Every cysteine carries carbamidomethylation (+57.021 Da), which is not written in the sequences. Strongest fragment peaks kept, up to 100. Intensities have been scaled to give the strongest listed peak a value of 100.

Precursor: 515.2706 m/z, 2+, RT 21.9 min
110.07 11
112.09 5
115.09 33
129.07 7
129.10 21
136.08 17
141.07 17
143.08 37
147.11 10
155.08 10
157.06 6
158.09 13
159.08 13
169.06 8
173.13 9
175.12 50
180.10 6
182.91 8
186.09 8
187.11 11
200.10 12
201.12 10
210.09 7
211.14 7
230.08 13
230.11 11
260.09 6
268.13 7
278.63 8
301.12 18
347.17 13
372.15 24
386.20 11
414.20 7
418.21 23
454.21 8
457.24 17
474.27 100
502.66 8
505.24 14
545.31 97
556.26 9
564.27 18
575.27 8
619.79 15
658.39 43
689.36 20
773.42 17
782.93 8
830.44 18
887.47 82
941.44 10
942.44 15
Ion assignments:
- 175.12: y1
- 474.27: y4
- 545.31: y5
- 658.39: y6
- 773.42: y7
- 830.44: y8
- 887.47: y9
- 143.08: b2
- 200.10: b3
- 372.15: b5
- 158.09: y1-NH3
- 457.24: y4-NH3
- 115.09: a2
- 129.07: AG internal
- 186.09: AGG internal
- 230.08: GGD internal
- 301.12: AGGD internal
- 112.09: imm R-NH3
Best match: AAGGDIAPTTR
How sure: 0.99
PTMs: none
Chemical formula: C42H72N14O16
Theoretical neutral mass: 1028.5251 Da
Bond coverage: 7 of 10
Neutral mass: 1028.527 Da
Order not shown by the fragments: P8-T10

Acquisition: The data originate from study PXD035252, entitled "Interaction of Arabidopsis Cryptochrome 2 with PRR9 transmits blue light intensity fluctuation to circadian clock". Origin (species): Arabidopsis thaliana. Cleaved with trypsin. The instrument was Orbitrap Fusion Lumos, and the fragmentation method was HCD.